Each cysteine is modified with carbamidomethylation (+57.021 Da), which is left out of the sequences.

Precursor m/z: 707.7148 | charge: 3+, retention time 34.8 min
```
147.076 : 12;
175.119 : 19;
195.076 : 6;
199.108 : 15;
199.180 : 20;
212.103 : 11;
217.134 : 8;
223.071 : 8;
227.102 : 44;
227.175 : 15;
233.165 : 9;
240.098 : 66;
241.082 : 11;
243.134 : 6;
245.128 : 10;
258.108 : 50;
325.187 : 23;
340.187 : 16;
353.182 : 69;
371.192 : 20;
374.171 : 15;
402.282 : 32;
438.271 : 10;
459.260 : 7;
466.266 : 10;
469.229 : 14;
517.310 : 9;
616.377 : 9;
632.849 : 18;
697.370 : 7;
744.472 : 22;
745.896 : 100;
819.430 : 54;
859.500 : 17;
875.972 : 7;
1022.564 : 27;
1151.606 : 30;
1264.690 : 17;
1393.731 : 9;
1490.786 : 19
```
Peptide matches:
* EQLIFPEIEYDKVDKVR (0.99)
Mods: none
Chemical formula: C97H153N23O30
Calculated mass: 2120.1154 Da
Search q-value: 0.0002
From protein: Large ribosomal subunit protein uL5 (rplE, C7GCZ3)
Taxon: Roseburia intestinalis
Measured neutral mass: 2120.123 Da
Order not fixed by the main ion series: E1-Q2, K15-V16
Explained peaks:
- 175.119: y1
- 402.282: y3
- 517.310: y4
- 616.377: y5
- 744.472: y6
- 859.500: y7
- 1022.564: y8
- 1151.606: y9
- 1264.690: y10
- 632.849: y10++
- 1393.731: y11
- 697.370: y11++
- 1490.786: y12
- 745.896: y12++
- 819.430: y13++
- 875.972: y14++
- 258.108: b2
- 371.192: b3
- 240.098: b2-H2O
- 241.082: b2-NH3
- 353.182: b3-H2O
- 466.266: b4-H2O
- 199.108: int PE-CO
- 199.180: int LI-CO
- 217.134: int FP-CO
- 227.102: int PE
- 227.175: int LI
- 243.134: int EI
- 245.128: int FP
- 340.187: int PEI
- 374.171: int FPE
- 469.229: int PEIE

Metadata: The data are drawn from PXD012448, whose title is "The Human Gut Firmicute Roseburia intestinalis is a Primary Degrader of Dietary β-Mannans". Organism of origin: Roseburia intestinalis L1-82. Sample details: strain: L1-82; genome: PRJNA30005; medium: YCFA with 0.5% acetylated galactoglucomannan; time: mid-exponential phase. Protease: trypsin. Acquired on Q Exactive with HCD.